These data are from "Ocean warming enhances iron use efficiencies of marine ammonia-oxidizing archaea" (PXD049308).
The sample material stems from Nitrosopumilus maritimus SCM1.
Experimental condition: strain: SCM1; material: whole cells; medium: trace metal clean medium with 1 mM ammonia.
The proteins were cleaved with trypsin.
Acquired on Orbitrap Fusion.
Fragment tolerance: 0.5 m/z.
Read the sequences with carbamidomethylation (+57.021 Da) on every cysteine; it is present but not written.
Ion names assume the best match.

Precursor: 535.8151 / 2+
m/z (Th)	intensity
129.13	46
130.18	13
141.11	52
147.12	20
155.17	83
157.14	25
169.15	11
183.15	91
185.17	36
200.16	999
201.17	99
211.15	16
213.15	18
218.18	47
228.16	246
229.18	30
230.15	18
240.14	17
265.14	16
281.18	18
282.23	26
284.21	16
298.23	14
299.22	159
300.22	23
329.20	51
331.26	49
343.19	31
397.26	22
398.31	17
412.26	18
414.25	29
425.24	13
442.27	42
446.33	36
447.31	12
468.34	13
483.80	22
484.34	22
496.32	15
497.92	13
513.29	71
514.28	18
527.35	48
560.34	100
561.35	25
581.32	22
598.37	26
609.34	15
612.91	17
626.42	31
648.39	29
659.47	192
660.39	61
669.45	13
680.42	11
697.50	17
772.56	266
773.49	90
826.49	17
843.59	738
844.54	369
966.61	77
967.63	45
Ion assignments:
200.16,a2
843.59,y8
844.54,y8 iso1
772.56,y7
228.16,b2
659.47,y6
299.22,b3
560.34,y5
773.49,y7 iso1
660.39,y6 iso1
331.26,y3
218.18,y2
129.13,y1-H2O
446.33,y4
282.23,b3-NH3
561.35,y5 iso1
147.12,y1
447.31,y4 iso1
Match: NIALVNDIAK
Conf.: 0.99
Runners-up: nothing close
Intensity explained: 72%; Protein's organism: Nitrosopumilus maritimus; Precursor neutral mass: 1069.616 Da; Residues whose order the peaks leave open: N1-I2